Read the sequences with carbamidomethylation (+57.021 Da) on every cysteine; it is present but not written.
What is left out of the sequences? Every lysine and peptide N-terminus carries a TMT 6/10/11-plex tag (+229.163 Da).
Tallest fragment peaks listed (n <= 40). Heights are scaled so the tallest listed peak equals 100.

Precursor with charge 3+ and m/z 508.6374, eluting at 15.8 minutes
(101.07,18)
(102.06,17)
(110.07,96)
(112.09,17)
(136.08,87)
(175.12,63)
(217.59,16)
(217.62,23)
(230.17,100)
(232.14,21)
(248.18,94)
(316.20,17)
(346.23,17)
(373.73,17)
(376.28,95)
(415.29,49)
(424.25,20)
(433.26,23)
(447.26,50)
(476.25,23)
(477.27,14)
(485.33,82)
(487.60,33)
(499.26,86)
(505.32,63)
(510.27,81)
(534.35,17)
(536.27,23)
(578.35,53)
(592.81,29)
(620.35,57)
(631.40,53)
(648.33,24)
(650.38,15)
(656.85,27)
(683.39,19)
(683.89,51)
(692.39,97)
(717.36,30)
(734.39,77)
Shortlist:
1. RPPSPEPSAK, probability 0.90
Formula: C62[13C]8H116N16[15N]2O19 | Precursor mass error: +2.0 ppm | Share of listed intensity explained: 21% | Backbone bonds with an ion: 3 of 9 | Protein match: Spectrin beta chain (Sptbn1, A6JQC5) | Location: 2099-2108 | Taxon: Rattus norvegicus | Neutral mass: 1522.890 Da | Order taken from the database: R1-E6, S8-A9
What each peak is:
(101.07,18) "n/a"
(102.06,17) "imm E"
(110.07,96) "n/a"
(112.09,17) "imm R-NH3"
(136.08,87) "n/a"
(175.12,63) "n/a"
(217.59,16) "n/a"
(217.62,23) "n/a"
(230.17,100) "tag ion"
(232.14,21) "n/a"
(248.18,94) "n/a"
(316.20,17) "y4(2+)"
(346.23,17) "n/a"
(373.73,17) "n/a"
(376.28,95) "y1"
(415.29,49) "n/a"
(424.25,20) "n/a"
(433.26,23) "n/a"
(447.26,50) "b6(2+)"
(476.25,23) "n/a"
(477.27,14) "n/a"
(485.33,82) "n/a"
(487.60,33) "n/a"
(499.26,86) "n/a"
(505.32,63) "n/a"
(510.27,81) "n/a"
(534.35,17) "y3"
(536.27,23) "n/a"
(578.35,53) "n/a"
(592.81,29) "n/a"
(620.35,57) "n/a"
(631.40,53) "y4"
(648.33,24) "n/a"
(650.38,15) "b4-NH3"
(656.85,27) "n/a"
(683.39,19) "n/a"
(683.89,51) "n/a"
(692.39,97) "n/a"
(717.36,30) "n/a"
(734.39,77) "n/a"

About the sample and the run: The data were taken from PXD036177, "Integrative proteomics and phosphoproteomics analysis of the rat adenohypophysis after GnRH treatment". The analysed material came from Rattus norvegicus. Experimental condition: material: adenohypophysis; multiplexed conditions: negative control and GnRH (gonadorelin) treated. The proteins underwent trypsin digestion. Spectra were acquired by HCD fragmentation; the instrument was Q Exactive HF.